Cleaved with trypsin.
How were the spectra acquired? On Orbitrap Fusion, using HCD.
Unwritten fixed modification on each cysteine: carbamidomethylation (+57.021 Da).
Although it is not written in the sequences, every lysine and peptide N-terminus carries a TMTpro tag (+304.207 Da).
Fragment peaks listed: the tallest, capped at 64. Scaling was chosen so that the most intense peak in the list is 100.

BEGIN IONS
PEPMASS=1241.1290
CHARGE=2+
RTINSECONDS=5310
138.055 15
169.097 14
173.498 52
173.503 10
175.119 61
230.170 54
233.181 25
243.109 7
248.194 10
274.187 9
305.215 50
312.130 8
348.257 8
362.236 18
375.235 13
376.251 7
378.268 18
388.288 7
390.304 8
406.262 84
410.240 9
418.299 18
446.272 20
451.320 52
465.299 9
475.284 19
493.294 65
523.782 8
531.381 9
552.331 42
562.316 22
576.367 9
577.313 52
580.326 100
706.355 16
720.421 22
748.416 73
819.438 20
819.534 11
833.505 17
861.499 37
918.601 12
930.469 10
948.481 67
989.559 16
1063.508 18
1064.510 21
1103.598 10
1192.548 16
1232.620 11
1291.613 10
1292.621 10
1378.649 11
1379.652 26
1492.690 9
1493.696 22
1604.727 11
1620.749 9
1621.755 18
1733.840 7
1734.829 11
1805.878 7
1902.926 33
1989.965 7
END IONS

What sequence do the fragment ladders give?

The uncharged mass of the precursor at m/z 1241.1290 (2+) is 2480.243 Da.

y ladder as read from the C-terminus, with water plus a proton (19.018) as the base:
y1 175.119: +156.101 = R
y2 274.187: +99.068 = V
y3 375.235: +101.048 = T
y4 446.272: +71.037 = A
y5 577.313: +131.041 = M
y6 706.355: +129.042 = E
y7 819.438: +113.083 = L/I
y8 948.481: +129.043 = E
y9 1063.508: +115.027 = D
y10 1192.548: +129.040 = E
y11 1291.613: +99.065 = V
y12 1378.649: +87.036 = S
y13 1492.690: +114.041 = N
y14 1620.749: +128.059 = Q
y15 1733.840: +113.091 = L/I
Spacing between the final y ion and MH+: 747.41 = a stretch that the mass alone does not identify

Beginning at a proton (1.007), read the b ions from the N-terminus:
b1 406.262: +405.255 = T with the terminal +304.21
b2 493.294: +87.032 = S
b3 580.326: +87.032 = S
b5 748.416: +168.090 = tentatively A + P, order unknown
b6 861.499: +113.083 = L/I
b7 989.559: +128.060 = Q
b8 1103.598: +114.039 = N

Reading, N- to C-terminus: TSS<gap 168.090>LQNSVEDELEMATVR (unresolved stretches are given as masses). Each L may be isoleucine.

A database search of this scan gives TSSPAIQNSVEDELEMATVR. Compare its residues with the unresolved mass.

Gap 168.090 -> PA (168.090)
The whole peptide comes to 2480.239 Da, against 2480.243 measured.

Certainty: 98%
Annotated peaks: y1 (175.12), y2 (274.19), y3 (375.24), y4 (446.27), y5 (577.31), y6 (706.36), y7 (819.44), y8 (948.48), y9 (1063.51), y10 (1192.55), y11 (1291.61), y12 (1378.65), y13 (1492.69), y14 (1620.75), y15 (1733.84), b1 (406.26), b2 (493.29), b3 (580.33), b5 (748.42), b6 (861.50), b7 (989.56), b8 (1103.60), y8-H2O (930.47), b2-H2O (475.28), b3-H2O (562.32), a1 (378.27), a2 (465.30), a3 (552.33), a5 (720.42), a6 (833.51), p-NH3++ (1232.62), PA internal (169.10), QN internal (243.11), PAIQ internal (410.24), cleaved tag (305.22), y9 M+1 (1064.51), y11 M+1 (1292.62), y15 M+1 (1734.83)